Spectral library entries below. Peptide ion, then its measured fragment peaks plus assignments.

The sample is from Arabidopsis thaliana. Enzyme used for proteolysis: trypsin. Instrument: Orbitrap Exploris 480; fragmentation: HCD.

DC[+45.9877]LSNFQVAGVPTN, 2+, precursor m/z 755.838
1201.691 30 | 1045.568 37 | 963.515 30 | 953.389 36 <b8+> |
936.360 31 <b8-NH3+> | 932.478 36 <y9+> | 837.296 45 <b7-NH3+> | 726.262 90 <b6+> |
709.231 27 <b6-NH3+> | 601.350 41 | 579.426 28 | 466.340 39 |
465.149 28 <b4+> | 447.137 39 <b4-H2O+> | 400.257 48 | 390.178 40 <int(NFQ)> |
378.116 53 <b3+> | 349.153 32 <int(SNF)> | 339.167 32 | 331.162 999 <y3+> |
314.135 33 <y3-NH3+> | 313.152 165 <y3-H2O+> | 300.131 40 | 298.140 27 |
276.135 46 <int(FQ)> | 265.032 114 <b2+> | 244.093 77 | 237.036 50 <a2+> |
234.109 258 <y2+> | 228.134 40 <int(QV)> | 227.303 99 | 227.287 78 |
216.099 37 <y2-H2O+> | 199.108 424 <int(PT)> | 181.098 46 <int(PT-H2O)> | 171.113 190 <int(VA)> |
136.076 32 | 133.061 108 <y1+> | 129.102 46 | 120.081 88 <Imm-F>
Confidence: 99%

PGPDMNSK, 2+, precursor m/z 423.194
822.410 746 | 748.331 999 <y7+> | 708.379 95 | 691.309 547 <y6+> |
688.298 106 | 643.353 487 | 594.256 194 <y5+> | 565.234 139 |
556.323 169 | 497.561 79 | 479.229 207 <y4+> | 462.205 81 <y4-NH3+> |
386.216 178 | 374.668 106 <y7++> | 367.162 111 <b4+> | 354.695 465 |
348.190 93 <y3+> | 346.159 261 <y6++> | 281.541 85 | 272.172 105 |
253.711 85 | 246.157 173 | 235.145 189 | 234.146 101 <y2+> |
232.302 79 | 227.296 693 | 213.088 86 <int(PD)> | 185.092 138 <int(PD-CO)> |
175.120 195 | 175.109 115 | 157.098 133 | 155.082 313 <b2+> |
147.113 185 <y1+> | 146.263 85 | 137.394 80 | 136.076 263 |
133.660 79 | 130.087 397 <y1-NH3+> | 129.103 417 <y1-H2O+> | 127.087 332 <a2+>
Confidence: 99%

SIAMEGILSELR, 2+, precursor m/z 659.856
1118.590 769 <y10+> | 1100.579 24 <y10-H2O+> | 1047.553 398 <y9+> | 916.512 653 <y8+> |
898.501 60 <y8-H2O+> | 787.469 775 <y7+> | 730.448 114 <y6+> | 617.363 394 <y5+> |
571.255 28 <b6-H2O+> | 504.280 207 <y4+> | 502.235 18 | 474.239 31 |
448.204 19 | 417.247 43 <y3+> | 403.202 50 <b4+> | 389.150 35 <int(AMEG)> |
341.219 37 | 332.128 41 <int(AME)> | 327.204 23 | 318.113 34 <int(MEG)> |
300.154 18 <int(EGI)> | 288.204 161 <y2+> | 272.161 502 <b3+> | 271.177 20 <y2-NH3+> |
261.091 56 <int(ME)> | 260.125 23 | 254.151 32 <b3-H2O+> | 233.096 21 <int(ME-CO)> |
228.135 36 | 227.289 28 | 227.140 17 | 203.085 120 <int(AM)> |
201.124 559 <b2+> | 175.119 96 <y1+> | 175.090 156 <int(AM-CO)> | 173.129 999 <a2+> |
145.097 20 | 128.107 26 | 127.087 96 | 120.081 57
Confidence: 99%

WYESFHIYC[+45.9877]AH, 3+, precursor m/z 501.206
1023.423 75 <y8+> | 789.319 152 <y6+> | 777.357 69 | 772.463 66 |
664.279 69 | 658.269 157 <y10++> | 652.259 334 <y5+> | 576.735 72 <y9++> |
567.729 123 <y9-H2O++> | 539.176 372 <y4+> | 512.216 162 <y8++> | 483.200 74 |
417.168 70 | 395.163 214 <y6++> | 386.735 61 | 376.111 157 <y3+> |
372.168 72 <int(SFH)> | 333.125 73 | 322.156 130 <a2+> | 305.129 174 |
293.114 95 <int(YE)> | 265.119 124 <int(YE-CO)> | 251.151 88 <int(HI)> | 227.306 143 |
227.290 363 | 227.115 148 <y2+> | 201.124 116 | 185.165 60 |
175.119 66 | 170.070 57 | 170.061 989 | 160.076 85 |
159.092 999 <Imm-W> | 156.077 969 <y1+> | 147.113 71 | 136.076 455 <Imm-Y> |
132.081 275 | 130.065 245 | 129.103 91 | 120.081 287 <Imm-F>
Confidence: 99%

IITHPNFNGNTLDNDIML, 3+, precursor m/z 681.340
1666.805 157 | 1209.605 320 <b11+> | 1191.598 276 <b11-H2O+> | 1108.561 366 <b10+> |
1052.390 375 | 994.520 262 <b9+> | 937.492 273 <b8+> | 920.375 157 |
825.388 197 <b15-NH3++> | 823.452 182 <b7+> | 816.873 160 | 710.855 167 <b13-NH3++> |
674.288 155 | 639.344 194 | 630.832 155 | 605.306 509 |
596.798 300 <b11-NH3++> | 596.300 201 <b11-H2O++> | 587.790 172 | 465.283 280 <b4+> |
458.189 318 <int(LDND)> | 345.106 450 <int(DND)> | 263.143 999 <y2+> | 230.078 519 <int(DN)> |
227.292 892 | 227.176 341 <b2+> | 215.140 216 <int(IT)> | 201.124 170 |
199.181 518 <a2+> | 175.120 172 | 170.061 337 | 159.092 255 |
147.113 208 | 136.076 311 | 132.102 781 <y1+> | 130.087 191 |
130.065 512 | 129.102 608 | 122.010 205 | 120.081 552 <Imm-F>
Confidence: 98%

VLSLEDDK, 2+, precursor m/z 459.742
819.412 273 <y7+> | 805.374 72 | 801.401 64 <y7-H2O+> | 716.312 49 |
706.327 999 <y6+> | 702.397 30 | 688.315 39 <y6-H2O+> | 667.426 37 |
652.316 33 | 639.431 30 | 619.294 127 <y5+> | 560.222 39 |
539.331 79 | 506.210 198 <y4+> | 488.200 91 <y4-H2O+> | 442.276 43 |
377.167 185 <y3+> | 360.105 39 <int(EDD)> | 359.157 28 <y3-H2O+> | 342.094 44 <int(EDD-H2O)> |
330.167 28 <int(SLE)> | 299.139 35 | 270.169 30 | 262.141 286 <y2+> |
227.296 47 | 226.119 32 | 217.082 39 | 213.160 193 <b2+> |
201.124 180 <int(LS)> | 189.088 32 | 185.165 827 <a2+> | 175.119 43 |
173.129 164 <int(LS-CO)> | 159.077 50 | 147.113 130 <y1+> | 136.076 179 |
131.082 34 | 130.087 49 <y1-NH3+> | 129.103 128 <y1-H2O+> | 120.081 48
Confidence: 99%